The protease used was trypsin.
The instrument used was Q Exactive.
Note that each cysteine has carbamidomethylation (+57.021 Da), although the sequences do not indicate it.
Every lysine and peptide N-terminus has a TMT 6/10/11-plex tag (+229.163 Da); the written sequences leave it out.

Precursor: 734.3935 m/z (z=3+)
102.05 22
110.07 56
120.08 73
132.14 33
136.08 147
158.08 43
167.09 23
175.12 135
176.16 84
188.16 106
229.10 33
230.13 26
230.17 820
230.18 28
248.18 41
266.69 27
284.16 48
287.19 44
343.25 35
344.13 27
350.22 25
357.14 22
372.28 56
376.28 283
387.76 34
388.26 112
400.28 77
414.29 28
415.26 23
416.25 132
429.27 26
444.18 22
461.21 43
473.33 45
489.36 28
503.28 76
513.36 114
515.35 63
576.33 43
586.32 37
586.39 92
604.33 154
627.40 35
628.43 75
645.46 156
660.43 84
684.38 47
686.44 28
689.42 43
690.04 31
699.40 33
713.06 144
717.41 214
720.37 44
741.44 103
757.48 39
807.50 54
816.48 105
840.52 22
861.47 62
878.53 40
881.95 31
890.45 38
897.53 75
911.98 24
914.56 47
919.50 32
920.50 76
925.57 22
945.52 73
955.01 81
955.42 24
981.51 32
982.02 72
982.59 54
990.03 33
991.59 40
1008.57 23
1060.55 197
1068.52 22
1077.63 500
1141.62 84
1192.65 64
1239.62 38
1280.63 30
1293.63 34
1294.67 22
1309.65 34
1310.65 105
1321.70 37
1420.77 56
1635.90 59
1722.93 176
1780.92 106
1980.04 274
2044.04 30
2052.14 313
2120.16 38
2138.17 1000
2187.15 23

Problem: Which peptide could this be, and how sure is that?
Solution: WSTLVEDYGM(ox)ELRK
Confidence in the match: 99%
Other candidates: -

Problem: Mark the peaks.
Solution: {"136.08": "imm(Y)", "230.17": "tag ion", "266.69": "y2^2", "376.28": "y1", "387.76": "y4^2", "388.26": "a1", "416.25": "b1", "503.28": "b2", "515.35": "y2-NH3", "576.33": "a3", "586.32": "b3-H2O", "604.33": "b3", "628.43": "y3-NH3", "645.46": "y3", "689.42": "a4", "699.40": "b4-H2O", "713.06": "p-CH4SO^3", "717.41": "b4", "757.48": "y4-NH3", "816.48": "b5", "914.56": "y6-CH4SO", "945.52": "b6", "1060.55": "b7", "1077.63": "y7-CH4SO", "1141.62": "y7", "1192.65": "y8-CH4SO", "1239.62": "y8-NH3", "1280.63": "b9", "1321.70": "y9-CH4SO", "1420.77": "y10-CH4SO"}

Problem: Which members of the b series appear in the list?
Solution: b1, b2, b3, b4, b5, b6, b7 and b9.